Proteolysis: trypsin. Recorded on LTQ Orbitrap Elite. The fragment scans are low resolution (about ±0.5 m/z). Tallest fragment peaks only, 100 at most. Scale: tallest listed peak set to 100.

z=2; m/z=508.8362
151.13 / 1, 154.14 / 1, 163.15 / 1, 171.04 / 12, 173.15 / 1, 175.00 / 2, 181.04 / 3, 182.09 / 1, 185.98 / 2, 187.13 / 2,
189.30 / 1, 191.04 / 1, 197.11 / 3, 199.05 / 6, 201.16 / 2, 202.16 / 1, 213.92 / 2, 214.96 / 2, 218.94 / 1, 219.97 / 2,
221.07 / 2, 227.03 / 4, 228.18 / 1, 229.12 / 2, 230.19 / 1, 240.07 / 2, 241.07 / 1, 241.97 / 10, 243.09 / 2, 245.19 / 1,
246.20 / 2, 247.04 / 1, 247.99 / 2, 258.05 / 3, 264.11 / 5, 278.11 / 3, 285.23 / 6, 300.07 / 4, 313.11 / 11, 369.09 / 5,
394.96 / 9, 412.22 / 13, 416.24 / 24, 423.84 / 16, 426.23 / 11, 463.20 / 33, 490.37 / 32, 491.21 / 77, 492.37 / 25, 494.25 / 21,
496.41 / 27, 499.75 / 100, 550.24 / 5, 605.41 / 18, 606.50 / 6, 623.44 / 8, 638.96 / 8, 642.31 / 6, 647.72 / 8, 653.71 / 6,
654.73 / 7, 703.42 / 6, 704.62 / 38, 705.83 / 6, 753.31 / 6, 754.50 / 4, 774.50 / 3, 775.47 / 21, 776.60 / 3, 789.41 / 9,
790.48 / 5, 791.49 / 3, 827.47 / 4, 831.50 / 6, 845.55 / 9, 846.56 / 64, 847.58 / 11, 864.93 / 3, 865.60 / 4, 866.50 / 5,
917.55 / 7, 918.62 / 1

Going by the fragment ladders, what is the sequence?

Precursor neutral mass is 1015.658 Da (m/z 508.8362, charge state 2+).

Stepping through the y ions from the C-terminus, beginning from water plus a proton (19.018):
y(n) 151.13: +132.11 = an unassigned stretch
y(n) 264.11: +112.98 = L/I
y(n) 490.37: +226.26 = possibly E + P, or L/I + L/I (order not shown)
y(n) 605.41: +115.04 = D
y(n) 704.62: +99.21 = V
y(n) 775.47: +70.85 = A
y(n) 846.56: +71.09 = A
y(n) 917.55: +70.99 = A
Last y ion to MH+: 99.12 = V

b-ion ladder, read starting at the N-terminus, from a single proton (1.007):
b2 171.04: +170.03 = possibly A + V, or G + L/I (order not shown)
b4 313.11: +142.07 = maybe A + A
b5 412.22: +99.11 = V
b(n) 753.31: +341.09 = an unassigned stretch
b(n) 866.50: +113.19 = L/I
What remains between the final b ion and the whole peptide (MH+, less water)? 132.15 = an unassigned stretch

Together the steps give VAAAVD{226.26}L{132.11}, with each open stretch written as its mass. Each L may be isoleucine.

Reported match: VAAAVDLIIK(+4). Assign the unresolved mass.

Gap 226.26 -> LI (226.168)
Gap 132.11 -> K(+4) (132.120)
Peptide mass: 1015.658 Da (calculated).

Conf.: high, 99%
Fragment ions:
499.75	p-H2O++
846.56	y8
704.62	y6
490.37	y4
775.47	y7
605.41	y5
423.84	y8++
412.22	b5
171.04	b2
847.58	y8 M+1
313.11	b4
917.55	y9
753.31	b8
285.23	a4
606.50	y5 M+1
866.50	b9
264.11	y2
754.50	b8 M+1
776.60	y7 M+1
246.20	y2-H2O
151.13	y1
918.62	y9 M+1